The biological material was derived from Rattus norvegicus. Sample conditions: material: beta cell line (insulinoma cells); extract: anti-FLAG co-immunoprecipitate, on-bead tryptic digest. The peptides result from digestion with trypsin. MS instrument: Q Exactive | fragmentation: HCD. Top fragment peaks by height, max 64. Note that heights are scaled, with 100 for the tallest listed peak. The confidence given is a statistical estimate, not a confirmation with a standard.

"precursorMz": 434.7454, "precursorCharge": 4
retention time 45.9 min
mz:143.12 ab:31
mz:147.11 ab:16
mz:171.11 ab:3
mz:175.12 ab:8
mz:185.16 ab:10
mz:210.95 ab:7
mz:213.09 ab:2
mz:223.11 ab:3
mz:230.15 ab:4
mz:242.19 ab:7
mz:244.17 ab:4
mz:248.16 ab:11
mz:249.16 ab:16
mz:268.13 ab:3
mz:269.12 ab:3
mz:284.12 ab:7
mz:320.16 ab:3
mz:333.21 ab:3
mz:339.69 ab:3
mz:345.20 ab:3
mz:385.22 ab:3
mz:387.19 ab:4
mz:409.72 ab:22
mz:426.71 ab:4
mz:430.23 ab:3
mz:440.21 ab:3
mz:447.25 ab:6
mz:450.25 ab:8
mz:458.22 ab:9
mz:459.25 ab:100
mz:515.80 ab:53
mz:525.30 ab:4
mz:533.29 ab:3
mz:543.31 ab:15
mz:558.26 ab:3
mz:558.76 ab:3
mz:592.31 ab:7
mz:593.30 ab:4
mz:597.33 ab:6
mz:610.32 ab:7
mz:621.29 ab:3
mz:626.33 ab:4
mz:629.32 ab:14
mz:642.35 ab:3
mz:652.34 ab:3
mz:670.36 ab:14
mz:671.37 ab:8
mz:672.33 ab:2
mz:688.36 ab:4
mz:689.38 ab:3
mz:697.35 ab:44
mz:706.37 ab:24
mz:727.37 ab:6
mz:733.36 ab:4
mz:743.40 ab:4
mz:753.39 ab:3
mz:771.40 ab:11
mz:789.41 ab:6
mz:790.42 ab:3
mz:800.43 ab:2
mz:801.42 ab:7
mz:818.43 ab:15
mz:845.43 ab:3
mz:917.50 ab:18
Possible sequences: {"LKETAYIVERPSTTK": "secure"}
Mods: none
Formula: C77H130N20O25
Precursor mass error: +0.5 ppm
Explained intensity: 54%
Bond coverage: 9 of 14
Annotation:
* 147.11 = y1
* 230.15 = y2-H2O
* 242.19 = b2
* 248.16 = y2
* 345.20 = y6^2+
* 385.22 = VER internal
* 387.19 = PSTT internal
* 409.72 = y7^2+
* 430.23 = KETA internal
* 447.25 = AYIV internal
* 450.25 = y8-H2O^2+
* 459.25 = y8^2+
* 515.80 = y9^2+
* 525.30 = b5-H2O
* 533.29 = y5
* 543.31 = b5
* 597.33 = y10^2+
* 642.35 = b11-NH3^2+
* 688.36 = b6-H2O
* 706.37 = b6
* 800.43 = y7-H2O
* 818.43 = y7
* 917.50 = y8